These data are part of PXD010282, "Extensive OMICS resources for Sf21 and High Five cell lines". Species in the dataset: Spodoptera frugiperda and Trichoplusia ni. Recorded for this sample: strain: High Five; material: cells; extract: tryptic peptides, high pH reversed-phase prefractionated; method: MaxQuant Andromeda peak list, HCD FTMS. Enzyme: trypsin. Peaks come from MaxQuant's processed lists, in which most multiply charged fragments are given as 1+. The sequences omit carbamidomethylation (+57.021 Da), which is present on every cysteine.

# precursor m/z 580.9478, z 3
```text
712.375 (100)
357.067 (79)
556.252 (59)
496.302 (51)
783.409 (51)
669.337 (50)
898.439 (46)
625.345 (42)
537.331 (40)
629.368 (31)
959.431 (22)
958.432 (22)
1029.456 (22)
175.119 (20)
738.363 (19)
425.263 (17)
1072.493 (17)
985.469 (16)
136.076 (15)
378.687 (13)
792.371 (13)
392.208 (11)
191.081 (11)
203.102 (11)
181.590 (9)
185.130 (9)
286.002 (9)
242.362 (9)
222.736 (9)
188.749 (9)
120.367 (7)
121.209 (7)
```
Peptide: HSIW(+31.99)LSSDASEAIHR [probable]
Calculated mass: 1739.8227 Da
Precursor mass error: -0.7 ppm
Share of listed intensity explained: 69%
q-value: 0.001
Protein match: Xaa-Pro aminopeptidase ApepP isoform X1 (LOC113508972, A0A7E5X445)
Location: 328-342
Neutral mass: 1739.822 Da
Labelled peaks:
175.12  y1 +R
425.26  y3 +IH
496.30  y4 +A
625.35  y5 +E
712.38  y6 +S
783.41  y7 +A
392.21  y7++
898.44  y8 +D
985.47  y9 +S
1072.49  y10 +S
556.25  b4
669.34  b5 +L
378.69  b6++ +S
958.43  b8 +SD
1029.46  b9 +A
738.36  b6-H2O
185.13  AI internal
959.43  b8 13C